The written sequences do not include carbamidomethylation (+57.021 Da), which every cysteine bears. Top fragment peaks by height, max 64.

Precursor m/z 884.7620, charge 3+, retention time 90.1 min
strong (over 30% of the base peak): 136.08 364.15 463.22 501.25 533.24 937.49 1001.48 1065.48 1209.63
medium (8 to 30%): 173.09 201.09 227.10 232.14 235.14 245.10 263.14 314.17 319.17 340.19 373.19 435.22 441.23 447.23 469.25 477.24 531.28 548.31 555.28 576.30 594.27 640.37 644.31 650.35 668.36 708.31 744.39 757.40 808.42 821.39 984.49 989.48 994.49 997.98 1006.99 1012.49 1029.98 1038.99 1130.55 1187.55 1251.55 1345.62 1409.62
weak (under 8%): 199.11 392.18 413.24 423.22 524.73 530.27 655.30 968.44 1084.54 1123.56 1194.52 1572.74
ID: AEYVLPELTGGLGTGEPM[Oxidation]LNM[Oxidation]QSGR
Reliability: 0.99
Theoretical neutral mass: 2651.2571 Da; Precursor error: +2.7 ppm; Explained intensity: 78%; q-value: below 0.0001; Protein: DUF7781 domain-containing protein (KIW84_040646, A0A9D5AQ22); Observed mass: 2651.264 Da; Residues whose order the peaks leave open: A1-E2, P6-L12, G13-T14, G24-R25
Annotation:
m/z 136.08: Imm-Y
m/z 173.09: a2
m/z 199.11: int(PE-CO)
m/z 201.09: b2
m/z 227.10: int(PE)
m/z 232.14: y2
m/z 235.14: int(YV-CO)
m/z 245.10: int(PM[Oxidation])
m/z 263.14: int(YV)
m/z 319.17: y3
m/z 340.19: int(LPE)
m/z 364.15: b3
m/z 392.18: int(EYV)
m/z 435.22: a4
m/z 441.23: int(PELT)
m/z 447.23: y4
m/z 463.22: b4
m/z 501.25: y9-CH4SO 2+
m/z 524.73: y9-NH3 2+
m/z 530.27: y5-CH4SO
m/z 533.24: y9 2+
m/z 548.31: a5
m/z 555.28: int(PELTGG)
m/z 576.30: b5
m/z 594.27: y5
m/z 644.31: y6-CH4SO
m/z 708.31: y6
m/z 757.40: y7-CH4SO
m/z 821.39: y7
m/z 968.44: y8
m/z 1001.48: y9-CH4SO
m/z 1006.99: y20-CH4SO 2+
m/z 1029.98: y20-H2O 2+
m/z 1038.99: y20 2+
m/z 1065.48: y9
m/z 1187.55: y11-CH4SO
m/z 1194.52: y10
m/z 1251.55: y11
m/z 1345.62: y13-CH4SO
m/z 1409.62: y13
m/z 1572.74: y16-CH4SO

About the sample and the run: Origin (species): Lathyrus oleraceus. Protease used: trypsin. The mass spectrometer used for acquisition was Orbitrap Eclipse.